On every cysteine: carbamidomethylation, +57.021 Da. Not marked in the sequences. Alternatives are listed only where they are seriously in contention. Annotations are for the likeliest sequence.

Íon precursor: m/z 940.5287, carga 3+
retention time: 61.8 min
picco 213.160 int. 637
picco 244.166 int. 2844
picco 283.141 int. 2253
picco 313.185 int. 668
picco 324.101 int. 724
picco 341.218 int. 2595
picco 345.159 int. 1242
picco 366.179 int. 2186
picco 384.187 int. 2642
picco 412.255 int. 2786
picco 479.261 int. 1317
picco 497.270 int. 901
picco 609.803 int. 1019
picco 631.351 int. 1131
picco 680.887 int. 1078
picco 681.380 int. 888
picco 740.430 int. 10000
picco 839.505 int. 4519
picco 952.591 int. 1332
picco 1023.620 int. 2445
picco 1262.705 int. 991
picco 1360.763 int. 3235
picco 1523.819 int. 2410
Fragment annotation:
213.160	b2
244.166	y2
283.141	PAN internal
313.185	y6-H2O 2+
324.101	YC internal
341.218	b3
345.159	CLA internal
384.187	PANT internal
412.255	b4
497.270	PANTL internal
631.351	b12 2+
680.887	b13 2+
740.430	y7
839.505	y8
952.591	y9
1023.620	y10
1360.763	b13
1523.819	b14
Shortlist:
- VLQAIDSIHQVGVYCLALVPANTLPK (prob. 90%)
Formula: C128H211N33O36S; Calculated monoisotopic mass: 2818.5415 Da; Intensity explained: 87%; Backbone bonds with an ion: 11 of 25; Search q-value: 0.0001; Measured neutral mass: 2818.564 Da; Order taken from the database: V1-L2, I5-G12, C15-L16, P20-L24, P25-K26

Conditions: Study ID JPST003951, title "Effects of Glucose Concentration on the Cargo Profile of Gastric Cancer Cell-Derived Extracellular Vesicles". Sample: Mus musculus. Recorded for this sample: strain: GAN-KP gastric cancer cells; material: extracellular vesicles from conditioned medium. For digestion, trypsin was used. Spectra from Q Exactive.